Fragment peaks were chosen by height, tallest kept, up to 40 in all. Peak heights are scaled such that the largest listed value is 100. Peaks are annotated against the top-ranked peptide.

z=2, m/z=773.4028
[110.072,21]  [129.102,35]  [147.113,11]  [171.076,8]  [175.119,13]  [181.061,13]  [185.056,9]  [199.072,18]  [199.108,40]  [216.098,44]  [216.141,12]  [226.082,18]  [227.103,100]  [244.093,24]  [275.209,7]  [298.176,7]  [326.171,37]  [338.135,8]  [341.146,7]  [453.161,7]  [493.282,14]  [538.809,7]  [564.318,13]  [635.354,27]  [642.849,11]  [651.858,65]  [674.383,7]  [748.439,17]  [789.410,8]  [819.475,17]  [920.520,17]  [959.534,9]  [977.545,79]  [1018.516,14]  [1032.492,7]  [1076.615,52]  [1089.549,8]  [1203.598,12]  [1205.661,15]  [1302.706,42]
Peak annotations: 147.113 (y1); 275.209 (y2); 493.282 (y4); 564.318 (y5); 635.354 (y6); 748.439 (y7); 819.475 (y8); 920.520 (y9); 977.545 (y10); 1076.615 (y11); 538.809 (y11++); 1205.661 (y12); 1302.706 (y13); 651.858 (y13++); 244.093 (b2); 341.146 (b3); 129.102 (y1-H2O); 959.534 (y10-H2O); 642.849 (y13-H2O++); 226.082 (b2-H2O); 453.161 (b4-NH3); 216.098 (a2); 199.108 (internal EP-CO); 227.103 (internal EP); 326.171 (internal PEV)
Candidate: NEPEVGTAIAASMKK, very strong, 99%
Modifications: none
Share of listed intensity explained: 81%
Organism: Echinococcus multilocularis

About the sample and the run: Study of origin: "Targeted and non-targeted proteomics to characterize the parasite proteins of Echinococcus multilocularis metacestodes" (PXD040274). The sample was taken from Echinococcus multilocularis. Sample details: material: metacestode vesicle tissue; method: nanoLC C18, Q Exactive, data-dependent label-free. Protease for the digest: trypsin. Fragmentation was carried out by HCD.